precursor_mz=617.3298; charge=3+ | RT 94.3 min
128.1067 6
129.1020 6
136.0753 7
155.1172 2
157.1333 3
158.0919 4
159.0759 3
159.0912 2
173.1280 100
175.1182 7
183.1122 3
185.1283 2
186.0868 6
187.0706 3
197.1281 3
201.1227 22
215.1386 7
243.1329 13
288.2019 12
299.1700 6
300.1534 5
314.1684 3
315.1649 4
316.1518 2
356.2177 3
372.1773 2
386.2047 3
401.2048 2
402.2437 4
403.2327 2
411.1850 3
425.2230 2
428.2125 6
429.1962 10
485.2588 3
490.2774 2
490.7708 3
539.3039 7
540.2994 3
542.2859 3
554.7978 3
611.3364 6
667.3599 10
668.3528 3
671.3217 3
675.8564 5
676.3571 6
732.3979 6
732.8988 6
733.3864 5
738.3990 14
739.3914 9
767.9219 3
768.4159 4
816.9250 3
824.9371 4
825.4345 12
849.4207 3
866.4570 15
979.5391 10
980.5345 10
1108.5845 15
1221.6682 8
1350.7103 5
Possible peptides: {"TVN(+0.98)ALEIELQAQHNLR": "85%"}
Mods: deamidation on N3
Theoretical neutral mass: 1848.9694 Da
Precursor error: -1.0 ppm
Explained intensity: 79%
Bond coverage: 14 of 15
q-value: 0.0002
Observed mass: 1848.968 Da
Peak assignments:
- internal AL-CO, 157.1333
- y1-NH3, 158.0919
- internal N(+0.98)A-CO, 159.0759
- a2, 173.1280
- y1, 175.1182
- b2-H2O, 183.1122
- internal AL, 185.1283
- internal N(+0.98)A, 187.0706
- b2, 201.1227
- internal LE-CO, 215.1386
- internal LE, 243.1329
- y2, 288.2019
- internal N(+0.98)AL, 300.1534
- internal ALE, 314.1684
- b3, 316.1518
- internal LEI, 356.2177
- internal EIE, 372.1773
- y3, 402.2437
- y7-NH3^2, 425.2230
- internal N(+0.98)ALE, 429.1962
- internal LEIE, 485.2588
- y8^2, 490.2774
- y4, 539.3039
- y9^2, 554.7978
- y10^2, 611.3364
- y5, 667.3599
- y11^2, 675.8564
- y11^2 13C, 676.3571
- y12^2, 732.3979
- y12^2 13C, 732.8988
- y6, 738.3990
- y13^2, 767.9219
- y14-NH3^2, 816.9250
- y14^2, 825.4345
- y7-NH3, 849.4207
- y7, 866.4570
- y8, 979.5391
- y8 13C, 980.5345
- y9, 1108.5845
- y10, 1221.6682
- y11, 1350.7103

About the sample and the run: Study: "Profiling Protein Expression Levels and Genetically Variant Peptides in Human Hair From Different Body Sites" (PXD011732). The sample analysed here came from Homo sapiens. Proteins were cut into peptides with trypsin. Tandem mass spectra were obtained on Q Exactive by means of HCD fragmentation.